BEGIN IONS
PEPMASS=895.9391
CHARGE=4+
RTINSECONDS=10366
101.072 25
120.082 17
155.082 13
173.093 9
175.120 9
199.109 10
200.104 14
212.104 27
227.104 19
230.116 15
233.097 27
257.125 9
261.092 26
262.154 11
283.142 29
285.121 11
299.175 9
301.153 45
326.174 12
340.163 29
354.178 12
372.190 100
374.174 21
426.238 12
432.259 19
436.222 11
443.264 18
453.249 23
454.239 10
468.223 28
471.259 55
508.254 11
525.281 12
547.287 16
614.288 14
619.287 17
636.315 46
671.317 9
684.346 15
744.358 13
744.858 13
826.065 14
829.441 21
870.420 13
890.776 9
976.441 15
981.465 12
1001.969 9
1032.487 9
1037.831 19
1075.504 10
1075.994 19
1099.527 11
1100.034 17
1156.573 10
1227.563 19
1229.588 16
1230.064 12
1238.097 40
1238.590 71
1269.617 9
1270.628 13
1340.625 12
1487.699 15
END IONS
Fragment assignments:
175.120  y1
262.154  y2
432.259  y4
547.287  y5
684.346  y6
870.420  y7
1227.563  y10
614.288  y10^2+
1487.699  y12
744.358  y12^2+
1001.969  y16^2+
1075.504  y17^2+
1238.097  y20^2+
981.465  y24^3+
173.093  b2
301.153  b3
372.190  b4
471.259  b5
155.082  b2-H2O
283.142  b3-H2O
354.178  b4-H2O
453.249  b5-H2O
443.264  a5
199.109  int PE-CO
200.104  int QA
212.104  int PN
227.104  int PE
230.116  int TQ
257.125  int QQ
299.175  int QAV
326.174  int PEV
340.163  int PNQ
468.223  int PNQQ
508.254  int PAPNQ
636.315  int PAPNQQ
101.072  immonium Q
120.082  immonium F
744.858  y12^2+ M+1
1238.590  y20^2+ M+1
Top candidate: ATQAVPAPNQQPEVFC(+57.02)NQIFINNEWHDAVSR
Assignment confidence: 99%
Modified residues: carbamidomethylation on C16; Molecular formula: C157H234N46O49S; Monoisotopic mass: 3579.6953 Da; Share of listed intensity explained: 71%; Species: Homo sapiens; Order not shown by the fragments: A1-T2, P6-A7, P8-Q11, P12-V14, C16-I19, F20-I21, N22-E24, A28-V29

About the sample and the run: organism=Homo sapiens. Conditions of this sample: method: Q Exactive, LC-MS/MS. Fragmentation method: HCD.